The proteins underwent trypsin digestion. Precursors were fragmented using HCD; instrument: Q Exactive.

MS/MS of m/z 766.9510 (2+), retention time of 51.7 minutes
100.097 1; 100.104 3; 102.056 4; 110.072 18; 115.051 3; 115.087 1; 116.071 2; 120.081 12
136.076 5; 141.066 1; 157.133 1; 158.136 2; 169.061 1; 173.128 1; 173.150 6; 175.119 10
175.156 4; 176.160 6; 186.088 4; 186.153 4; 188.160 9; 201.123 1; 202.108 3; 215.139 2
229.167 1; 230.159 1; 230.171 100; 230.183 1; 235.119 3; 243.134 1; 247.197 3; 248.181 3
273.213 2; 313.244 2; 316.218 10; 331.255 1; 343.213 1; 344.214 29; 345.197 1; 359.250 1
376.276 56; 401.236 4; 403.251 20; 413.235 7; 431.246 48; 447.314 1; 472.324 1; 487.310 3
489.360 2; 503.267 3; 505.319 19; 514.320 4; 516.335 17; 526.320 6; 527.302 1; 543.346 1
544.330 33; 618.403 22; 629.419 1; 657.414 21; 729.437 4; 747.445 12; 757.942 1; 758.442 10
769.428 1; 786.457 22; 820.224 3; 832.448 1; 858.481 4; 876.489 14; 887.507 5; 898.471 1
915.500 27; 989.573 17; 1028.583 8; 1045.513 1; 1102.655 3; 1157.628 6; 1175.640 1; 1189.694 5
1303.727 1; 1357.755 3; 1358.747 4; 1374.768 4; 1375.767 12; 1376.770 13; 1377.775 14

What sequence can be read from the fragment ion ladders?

The precursor at m/z 766.9510, charge 2+, has a neutral mass of 1531.887 Da.

y-ion ladder, read starting at the C-terminus, from H2O plus a proton (19.018):
y1 376.276: +357.258 = K(+229.16)
y2 505.319: +129.043 = E
y3 618.403: +113.084 = L/I
y4 747.445: +129.042 = E
y5 876.489: +129.044 = E
y6 989.573: +113.084 = L/I
y7 1102.655: +113.082 = L/I
y8 1189.694: +87.039 = S
From the last y ion to the intact peptide (MH+): 343.20 = N with the terminal +229.16

b series read N-terminus first; origin at a proton (1.007):
b1 344.214: +343.207 = N with the terminal +229.16
b2 431.246: +87.032 = S
b3 544.330: +113.084 = L/I
b4 657.414: +113.084 = L/I
b5 786.457: +129.043 = E
b6 915.500: +129.043 = E
b7 1028.583: +113.083 = L/I
b8 1157.628: +129.045 = E
From the last b ion to the whole peptide (MH+, less water): 357.26 = K(+229.16)

Peptide matched to the spectrum: [TMT6plex]-NSILEELEK[TMT6plex], computed mass 1531.886 Da. These steps cannot tell L from I.

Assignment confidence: 99%
What each peak is:
- 376.276: y_1
- 505.319: y_2
- 618.403: y_3
- 747.445: y_4
- 876.489: y_5
- 989.573: y_6
- 1102.655: y_7
- 1189.694: y_8
- 344.214: b_1
- 431.246: b_2
- 544.330: b_3
- 657.414: b_4
- 786.457: b_5
- 915.500: b_6
- 1028.583: b_7
- 1157.628: b_8
- 359.250: y_1-NH3
- 487.310: y_2-H2O
- 729.437: y_4-H2O
- 858.481: y_5-H2O
- 413.235: b_2-H2O
- 526.320: b_3-H2O
- 527.302: b_3-NH3
- 769.428: b_5-NH3
- 898.471: b_6-NH3
- 316.218: a_1
- 403.251: a_2
- 516.335: a_3
- 629.419: a_4
- 887.507: a_6
- 757.942: p-H2O^2+
- 758.442: p-NH3^2+
- 173.128: int(SI-CO)
- 201.123: int(SI)
- 215.139: int(LE-CO)
- 243.134: int(LE)
- 102.056: imm. E
- 230.171: intact tag